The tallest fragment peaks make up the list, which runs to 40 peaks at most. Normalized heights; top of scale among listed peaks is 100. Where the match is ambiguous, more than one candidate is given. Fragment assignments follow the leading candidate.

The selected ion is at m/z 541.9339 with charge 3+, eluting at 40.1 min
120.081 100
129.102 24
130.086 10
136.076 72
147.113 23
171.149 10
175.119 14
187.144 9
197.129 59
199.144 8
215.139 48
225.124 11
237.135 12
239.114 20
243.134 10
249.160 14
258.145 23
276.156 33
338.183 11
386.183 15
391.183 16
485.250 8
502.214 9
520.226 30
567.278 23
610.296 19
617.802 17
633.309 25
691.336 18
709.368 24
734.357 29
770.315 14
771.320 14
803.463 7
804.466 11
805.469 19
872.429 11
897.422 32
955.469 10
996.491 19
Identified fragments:
  147.113 y1 +K
  276.156 y2 +E
  391.183 y3 +N(+0.98)
  520.226 y4 +E
  633.309 y5 +L
  734.357 y6 +T
  897.422 y7 +Y
  996.491 y8 +V
  567.278 y9^2+ +H
  617.802 y10^2+ +T
  691.336 y11^2+ +F
  243.134 b2 +EL
  129.102 y1-18
  130.086 y1-17
  258.145 y2-18
  502.214 y4-18
  225.124 b2-18
  610.296 b5-18
  709.368 b6-18
  872.429 b7-18
  215.139 a2
  237.135 internal HV
  239.114 internal TH
  338.183 internal THV
  386.183 internal FTH
  485.250 internal FTHV
  120.081 imm F
  136.076 imm Y
Match: ELFTHVYTLEN(+0.98)EK
Match probability: 99%
Theoretical neutral mass: 1622.7828 Da; Precursor mass error: -1.8 ppm; Matched intensity: 79%; Cleavages seen: 11 of 12; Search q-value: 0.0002; Organism: Cupriavidus necator; Observed mass: 1622.780 Da; Order taken from the database: E1-L2

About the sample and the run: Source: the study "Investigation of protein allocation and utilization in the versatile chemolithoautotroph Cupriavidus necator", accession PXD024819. The material is from Cupriavidus necator H16. The sample: strain: H16 (DSM 428); genome: GCA_000009285.2; material: whole cells; setting: chemostat steady state; medium: minimal medium, ammonium limitation (fructose carbon source); dilution rate: 0.25 per hour. Digestion protease: trypsin. How were the spectra acquired? On Q Exactive HF, using HCD.